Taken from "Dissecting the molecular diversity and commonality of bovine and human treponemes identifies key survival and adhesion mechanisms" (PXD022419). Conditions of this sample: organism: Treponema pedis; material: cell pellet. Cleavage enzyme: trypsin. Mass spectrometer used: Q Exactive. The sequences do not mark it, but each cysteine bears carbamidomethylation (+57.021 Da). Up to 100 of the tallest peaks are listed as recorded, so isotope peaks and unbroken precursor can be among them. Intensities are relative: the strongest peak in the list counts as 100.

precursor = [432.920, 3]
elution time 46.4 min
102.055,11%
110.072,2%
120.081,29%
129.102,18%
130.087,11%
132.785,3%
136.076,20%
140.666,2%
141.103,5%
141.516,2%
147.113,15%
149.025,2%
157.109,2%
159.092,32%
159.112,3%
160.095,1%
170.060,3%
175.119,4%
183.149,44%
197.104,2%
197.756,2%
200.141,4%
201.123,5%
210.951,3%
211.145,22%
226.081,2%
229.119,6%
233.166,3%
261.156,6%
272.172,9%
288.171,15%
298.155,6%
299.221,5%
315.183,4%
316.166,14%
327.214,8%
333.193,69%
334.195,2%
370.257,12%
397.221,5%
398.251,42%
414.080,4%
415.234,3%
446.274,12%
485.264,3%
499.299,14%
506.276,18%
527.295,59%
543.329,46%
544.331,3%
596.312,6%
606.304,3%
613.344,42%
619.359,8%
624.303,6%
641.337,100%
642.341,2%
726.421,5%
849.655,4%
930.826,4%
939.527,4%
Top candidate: RGIAENIPIWK [99%]
Mods: none | Theoretical neutral mass: 1295.7350 Da | Bond coverage: 8 of 10 | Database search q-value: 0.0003
Ions assigned:
* 102.055 = imm. E
* 129.102 = y1-H2O
* 130.087 = y1-NH3
* 147.113 = y1
* 159.092 = imm. W
* 160.095 = imm. W M+1
* 183.149 = IP-CO internal
* 197.104 = b2-NH3
* 211.145 = IP internal
* 272.172 = y4(2+)
* 299.221 = a3
* 315.183 = y2-H2O
* 316.166 = y2-NH3
* 327.214 = b3
* 333.193 = y2
* 334.195 = y2 M+1
* 370.257 = a4
* 397.221 = PIW internal
* 398.251 = b4
* 446.274 = y3
* 499.299 = a5
* 527.295 = b5
* 543.329 = y4
* 544.331 = y4 M+1
* 613.344 = a6
* 641.337 = b6
* 642.341 = b6 M+1